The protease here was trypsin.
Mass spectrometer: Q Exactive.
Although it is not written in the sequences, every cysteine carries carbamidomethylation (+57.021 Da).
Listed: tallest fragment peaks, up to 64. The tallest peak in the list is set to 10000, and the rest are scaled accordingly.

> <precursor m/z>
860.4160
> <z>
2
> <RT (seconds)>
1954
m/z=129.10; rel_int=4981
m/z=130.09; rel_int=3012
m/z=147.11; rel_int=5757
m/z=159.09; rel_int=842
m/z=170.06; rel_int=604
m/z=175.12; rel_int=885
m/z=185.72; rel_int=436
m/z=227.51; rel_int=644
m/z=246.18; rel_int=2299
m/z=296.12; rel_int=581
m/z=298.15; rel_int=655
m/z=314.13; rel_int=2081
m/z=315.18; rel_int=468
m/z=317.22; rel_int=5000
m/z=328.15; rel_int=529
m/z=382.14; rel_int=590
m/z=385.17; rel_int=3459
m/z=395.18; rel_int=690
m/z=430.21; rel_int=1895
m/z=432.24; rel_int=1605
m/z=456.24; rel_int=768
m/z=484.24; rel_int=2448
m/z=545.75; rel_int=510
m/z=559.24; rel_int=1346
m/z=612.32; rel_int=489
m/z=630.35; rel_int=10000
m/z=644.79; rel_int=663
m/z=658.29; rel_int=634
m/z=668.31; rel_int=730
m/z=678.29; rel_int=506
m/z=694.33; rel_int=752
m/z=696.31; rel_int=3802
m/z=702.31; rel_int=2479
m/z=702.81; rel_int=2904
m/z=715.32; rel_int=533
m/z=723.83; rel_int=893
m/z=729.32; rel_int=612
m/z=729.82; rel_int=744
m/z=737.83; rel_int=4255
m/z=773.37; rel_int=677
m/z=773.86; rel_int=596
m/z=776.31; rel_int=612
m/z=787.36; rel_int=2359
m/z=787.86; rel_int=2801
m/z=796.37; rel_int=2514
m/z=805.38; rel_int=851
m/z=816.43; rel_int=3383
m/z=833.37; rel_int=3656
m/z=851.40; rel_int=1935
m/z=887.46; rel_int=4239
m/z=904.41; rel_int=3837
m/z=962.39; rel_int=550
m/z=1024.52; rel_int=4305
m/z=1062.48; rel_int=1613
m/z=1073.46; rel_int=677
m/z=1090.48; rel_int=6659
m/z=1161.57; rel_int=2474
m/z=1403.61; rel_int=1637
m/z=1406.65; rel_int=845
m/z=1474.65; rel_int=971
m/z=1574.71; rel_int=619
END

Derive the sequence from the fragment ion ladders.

For the precursor at m/z 860.4160 in charge state 2+, the neutral mass is 1718.817 Da.

The y series is read from the C-terminus and starts from water plus a proton (19.018):
y1 147.11: +128.09 = K
y2 246.18: +99.07 = V
y3 317.22: +71.04 = A
y4 432.24: +115.02 = D
y6 630.35: +198.11 = possibly P + T
y7 816.43: +186.08 = W
y8 887.46: +71.03 = A
y9 1024.52: +137.06 = H
y10 1161.57: +137.05 = H
Subtracting the last y ion from MH+: 558.25 = a stretch that the mass alone does not identify

With a proton (1.007) as the starting point, the b ladder from the N-terminus reads:
b2 315.18: +314.17 = possibly K + W
b3 430.21: +115.03 = D
b4 559.24: +129.03 = E
b5 696.31: +137.07 = H
b6 833.37: +137.06 = H
b7 904.41: +71.04 = A
b8 1090.48: +186.07 = W
b ion 1403.61: +313.13 = a stretch that the mass alone does not identify
b ion 1474.65: +71.04 = A
Between the last b ion and the whole peptide (MH+ - H2O): 227.16 = possibly K + V

Combined: <gap 314.17>DEHHAW<gap 198.11>DAVK. These steps give only the mass of each gap.

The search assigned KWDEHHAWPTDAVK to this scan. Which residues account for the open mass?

Gap 314.17 -> KW (314.174)
Gap 198.11 -> PT (198.100)
The peptide's calculated mass is 1718.817 Da.

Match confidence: high, 99%
What each peak is: 147.11 -> y1 +K, 246.18 -> y2 +V, 317.22 -> y3 +A, 432.24 -> y4 +D, 630.35 -> y6 +PT, 816.43 -> y7 +W, 887.46 -> y8 +A, 1024.52 -> y9 +H, 1161.57 -> y10 +H, 796.37 -> y13^2+ +WDE, 315.18 -> b2 +KW, 430.21 -> b3 +D, 559.24 -> b4 +E, 696.31 -> b5 +H, 833.37 -> b6 +H, 904.41 -> b7 +A, 1090.48 -> b8 +W, 545.75 -> b8^2+, 644.79 -> b10^2+ +PT, 1403.61 -> b11 +D, 702.31 -> b11^2+, 1474.65 -> b12 +A, 737.83 -> b12^2+, 787.36 -> b13^2+ +V, 129.10 -> y1-H2O, 130.09 -> y1-NH3, 612.32 -> y6-H2O, 694.33 -> y12-H2O^2+, 1574.71 -> y13-NH3, 787.86 -> y13-NH3^2+, 298.15 -> b2-NH3, 678.29 -> b5-H2O, 1073.46 -> b8-NH3, 729.32 -> b12-NH3^2+, 668.31 -> a5, 805.38 -> a6, 1062.48 -> a8, 851.40 -> precursor-H2O^2+, 296.12 -> internal PTD-H2O, 314.13 -> internal PTD, 382.14 -> internal DEH, 385.17 -> internal PTDA, 395.18 -> internal HAW, 484.24 -> internal PTDAV, 159.09 -> imm(W), 702.81 -> b11^2+ iso1, 729.82 -> b12-NH3^2+ iso1